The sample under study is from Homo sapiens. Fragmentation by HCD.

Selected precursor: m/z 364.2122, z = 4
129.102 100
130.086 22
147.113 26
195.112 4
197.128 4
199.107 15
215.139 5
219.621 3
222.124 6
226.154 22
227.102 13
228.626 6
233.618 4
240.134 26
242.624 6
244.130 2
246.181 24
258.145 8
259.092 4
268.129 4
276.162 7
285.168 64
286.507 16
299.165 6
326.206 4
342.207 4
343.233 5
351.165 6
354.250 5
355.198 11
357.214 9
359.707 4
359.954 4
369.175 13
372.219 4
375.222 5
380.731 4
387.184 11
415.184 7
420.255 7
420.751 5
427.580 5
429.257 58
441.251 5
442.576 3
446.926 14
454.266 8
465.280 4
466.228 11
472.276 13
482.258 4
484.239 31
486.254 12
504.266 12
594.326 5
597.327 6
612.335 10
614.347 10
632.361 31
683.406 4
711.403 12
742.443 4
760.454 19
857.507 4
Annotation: y1 (147.113) | y2 (246.181) | y3 (375.222) | y4 (504.266) | y5 (632.361) | y6 (760.454) | y6^2 (380.731) | y7 (857.507) | y7^2 (429.257) | y7^3 (286.507) | b2 (227.102) | b3 (355.198) | b4 (484.239) | b4^2 (242.624) | b5 (597.327) | b5^2 (299.165) | y1-H2O (129.102) | y1-NH3 (130.086) | y3-H2O (357.214) | y4-H2O (486.254) | y5-H2O (614.347) | y6-H2O (742.443) | y6-NH3^2 (372.219) | y7-H2O^2 (420.255) | b4-H2O (466.228) | b4-H2O^2 (233.618) | a2 (199.107) | prec-H2O^4 (359.707) | prec-NH3^4 (359.954) | int. PK (226.154) | int. EK-H2O (240.134) | int. EK (258.145) | int. EE (259.092) | int. PKK (354.250) | int. EKE-H2O (369.175) | int. EKE (387.184) | int. PKKEE (612.335) | int. PKKEEV (711.403)
Likeliest peptide: PEKEIPKKEEVK
Estimated confidence: 99%
Not ruled out: none
Modifications: none | Precursor error: +0.6 ppm | Matched intensity: 74% | Bond coverage: 10 of 11 | From protein: Neurofilament heavy polypeptide (NEFH, P12036) | Taxon: Homo sapiens | Measured neutral mass: 1452.820 Da